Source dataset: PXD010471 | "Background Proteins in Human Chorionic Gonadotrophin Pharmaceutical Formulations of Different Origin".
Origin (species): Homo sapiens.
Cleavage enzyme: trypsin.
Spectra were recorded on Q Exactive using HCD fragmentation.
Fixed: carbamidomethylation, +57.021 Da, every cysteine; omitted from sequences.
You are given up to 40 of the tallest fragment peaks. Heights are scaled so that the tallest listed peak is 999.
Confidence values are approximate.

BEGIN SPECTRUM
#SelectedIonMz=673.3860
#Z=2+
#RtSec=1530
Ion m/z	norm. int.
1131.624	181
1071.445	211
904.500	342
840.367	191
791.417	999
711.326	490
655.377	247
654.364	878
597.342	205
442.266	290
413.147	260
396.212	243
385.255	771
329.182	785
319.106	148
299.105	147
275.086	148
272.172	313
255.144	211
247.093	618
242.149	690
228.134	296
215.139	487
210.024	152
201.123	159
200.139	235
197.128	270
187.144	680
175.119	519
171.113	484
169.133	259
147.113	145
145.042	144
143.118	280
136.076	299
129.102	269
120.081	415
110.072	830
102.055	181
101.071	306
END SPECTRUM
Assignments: imm H 110.072 | y1 175.119 | a2 187.144 | b2-H2O 197.128 | internal-LN-CO 200.139 | b2 215.139 | internal-LN 228.134 | y2-NH3 255.144 | y2 272.172 | b3 329.182 | y3 385.255 | y7^2 396.212 | b4 442.266 | y5 597.342 | y6 654.364 | y7 791.417 | y8 904.500 | y10 1131.624
Interpretation: TLNLLHGPDLPR
Estimated confidence: 0.99
Mods: none | Molecular formula: C60H100N18O17 | Calculated monoisotopic mass: 1344.7514 Da | Matched intensity: 58% | Bonds covered: 9 of 11 | Measured neutral mass: 1344.757 Da | Termini: one end was not made by the enzyme | Order not fixed by the main ion series: T1-L2, P8-D9